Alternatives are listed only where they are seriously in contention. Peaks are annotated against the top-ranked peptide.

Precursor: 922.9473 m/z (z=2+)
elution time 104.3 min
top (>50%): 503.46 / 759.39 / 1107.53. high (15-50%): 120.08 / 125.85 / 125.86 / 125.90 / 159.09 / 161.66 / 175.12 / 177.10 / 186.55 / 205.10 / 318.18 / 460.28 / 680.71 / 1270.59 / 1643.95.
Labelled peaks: 759.39 is y7 | 1107.53 is y10 | 318.18 is b3 | 1270.59 is b11 | 177.10 is a2 | 460.28 is y4 | 159.09 is W immonium | 205.10 is b2 | 120.08 is F immonium | 175.12 is y1
First choice: GFLAWYNSFPSDATLR
ID confidence: 90%
Competing matches: nothing close
Modified residues: none | Formula: C87H121N21O24 | Precursor error: -5.0 ppm | Backbone bonds with an ion: 7 of 15 | Source protein: Scavenger receptor cysteine-rich domain-containing protein DMBT1 (DMBT1, Q9UGM3) | Location: 1869-1884 | Species: Homo sapiens | Measured neutral mass: 1843.880 Da | Termini: one end was not made by the enzyme | Residues whose order the peaks leave open: G1-F2, A4-Y6, N7-F9, P10-S11, A13-L15

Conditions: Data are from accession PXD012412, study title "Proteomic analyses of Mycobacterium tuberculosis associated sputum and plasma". The study's record names Mycobacterium tuberculosis and Homo sapiens. Proteomic survey of sputum and blood plasma from people with active tuberculosis, latent tuberculosis and healthy individuals, aiming to find biomarkers that distinguish infection outcomes. Conditions of this sample: extract: FASP tryptic digest. The protein sample was treated with trypsin for digestion. Measured on Q Exactive (HCD).